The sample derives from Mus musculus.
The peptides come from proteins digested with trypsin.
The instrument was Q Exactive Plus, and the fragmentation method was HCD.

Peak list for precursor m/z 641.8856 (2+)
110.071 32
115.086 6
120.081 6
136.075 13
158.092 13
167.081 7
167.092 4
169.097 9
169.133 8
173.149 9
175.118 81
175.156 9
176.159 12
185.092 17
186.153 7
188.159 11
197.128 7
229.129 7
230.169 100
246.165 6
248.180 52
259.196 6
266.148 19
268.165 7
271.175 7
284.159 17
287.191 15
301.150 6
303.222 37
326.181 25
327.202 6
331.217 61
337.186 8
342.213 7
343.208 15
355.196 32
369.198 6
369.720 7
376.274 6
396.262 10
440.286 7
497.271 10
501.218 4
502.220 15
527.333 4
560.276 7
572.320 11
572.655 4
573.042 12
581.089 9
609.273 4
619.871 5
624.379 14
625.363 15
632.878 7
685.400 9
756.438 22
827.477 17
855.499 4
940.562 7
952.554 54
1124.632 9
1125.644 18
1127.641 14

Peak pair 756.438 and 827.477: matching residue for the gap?
The gap amounts to 71.039; the matching residue is alanine (A) at residue mass 71.037.

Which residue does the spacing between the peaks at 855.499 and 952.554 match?
Observed 97.055, residue mass 97.053, matched to proline (P).

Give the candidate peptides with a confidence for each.
[TMT6plex]-TPVASAALPAR
Certainty: firm, 99%

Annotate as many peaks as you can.
158.092 y1-NH3; 175.118 y1; 229.129 y2-NH3; 230.169 whole tag; 268.165 internal PVA; 301.150 internal ASAA; 303.222 a1; 326.181 y3-NH3; 331.217 b1; 343.208 y3; 355.196 internal PVAS; 369.720 y8-H2O^2; 497.271 internal PVASAA; 527.333 b3; 632.878 prec-H2O^2; 685.400 b5; 756.438 b6; 827.477 b7; 855.499 y9; 940.562 b8; 952.554 y10

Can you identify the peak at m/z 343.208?
m/z: 343.208 | Ion: y3 | Description: the last 3 residues (PAR), charge 1+

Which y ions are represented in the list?
y1, y3, y9 and y10.